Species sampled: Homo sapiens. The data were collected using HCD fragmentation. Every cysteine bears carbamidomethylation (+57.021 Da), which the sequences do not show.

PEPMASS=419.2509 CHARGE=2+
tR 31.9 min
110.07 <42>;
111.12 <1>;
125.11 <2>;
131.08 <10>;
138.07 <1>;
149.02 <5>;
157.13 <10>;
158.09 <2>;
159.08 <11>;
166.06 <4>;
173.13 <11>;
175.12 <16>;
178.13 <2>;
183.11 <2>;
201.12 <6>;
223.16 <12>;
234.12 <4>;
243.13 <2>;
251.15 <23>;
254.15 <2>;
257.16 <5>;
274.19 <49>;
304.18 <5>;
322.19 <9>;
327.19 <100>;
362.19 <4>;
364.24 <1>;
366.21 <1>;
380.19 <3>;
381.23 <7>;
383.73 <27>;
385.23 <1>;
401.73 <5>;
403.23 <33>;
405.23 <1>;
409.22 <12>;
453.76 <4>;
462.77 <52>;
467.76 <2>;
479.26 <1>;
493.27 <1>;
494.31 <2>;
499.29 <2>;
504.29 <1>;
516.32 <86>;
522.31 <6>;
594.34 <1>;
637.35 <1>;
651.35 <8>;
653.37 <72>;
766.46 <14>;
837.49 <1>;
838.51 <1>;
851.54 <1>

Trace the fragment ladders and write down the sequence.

The neutral mass is 836.487 Da for the 2+ precursor at m/z 419.2509.

y-ion series, C-terminus onward, starting at 19.018 (water plus a proton):
y1 175.12: +156.10 = R
y2 274.19: +99.07 = V
y3 403.23: +129.04 = E
y4 516.32: +113.09 = L/I
y5 653.37: +137.05 = H
y6 766.46: +113.09 = L/I
Subtracting the last y ion from MH+: 71.03 = A

The assignment is ALHLEVR, and calculation gives its mass as 836.487 Da. Note that the steps do not separate L from I.

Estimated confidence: 99%
Matched peaks:
110.07 imm. H
157.13 a2
158.09 y1-NH3
175.12 y1
223.16 int(LH-CO)
243.13 int(LE)
251.15 int(LH)
257.16 y2-NH3
274.19 y2
304.18 b3-H2O
322.19 b3
327.19 y5^2
362.19 int(HLE-H2O)
364.24 int(LHL)
380.19 int(HLE)
383.73 y6^2
403.23 y3
479.26 int(HLEV)
499.29 y4-NH3
516.32 y4
653.37 y5
766.46 y6
837.49 p